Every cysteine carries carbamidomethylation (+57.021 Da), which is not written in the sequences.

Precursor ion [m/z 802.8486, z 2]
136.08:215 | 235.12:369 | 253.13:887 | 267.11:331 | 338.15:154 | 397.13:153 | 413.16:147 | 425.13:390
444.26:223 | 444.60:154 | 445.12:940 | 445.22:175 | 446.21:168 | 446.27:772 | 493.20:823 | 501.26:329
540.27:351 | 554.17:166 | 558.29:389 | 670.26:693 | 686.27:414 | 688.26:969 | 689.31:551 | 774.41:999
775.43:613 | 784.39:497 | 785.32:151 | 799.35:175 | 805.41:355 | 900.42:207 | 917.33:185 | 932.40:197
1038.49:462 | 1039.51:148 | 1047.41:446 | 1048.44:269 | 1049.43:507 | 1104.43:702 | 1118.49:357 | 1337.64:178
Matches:
  GAHGDSYPFDGPGNTL (90%)
Mods: none
Elemental formula: C70H97N19O25
Precursor mass error: -4.8 ppm
Protein's organism: Homo sapiens
Measured neutral mass: 1603.683 Da
Termini: one end was not made by the enzyme
Order not fixed by the main ion series: G1-Y7, P12-L16
Matched peaks: b7 at 688.26, b11 at 1104.43, b7-H2O at 670.26, b10 at 1047.41, y6 at 558.29, y6-H2O at 540.27, y5 at 501.26, imm Y at 136.08, y9-NH3 at 900.42, b9 at 932.40, b8 at 785.32

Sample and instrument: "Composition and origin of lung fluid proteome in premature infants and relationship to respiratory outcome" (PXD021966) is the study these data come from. Sample organism: Homo sapiens. Proteins were subjected to digestion with trypsin. The peptide ions were fragmented by HCD; the mass spectrometer was Q Exactive.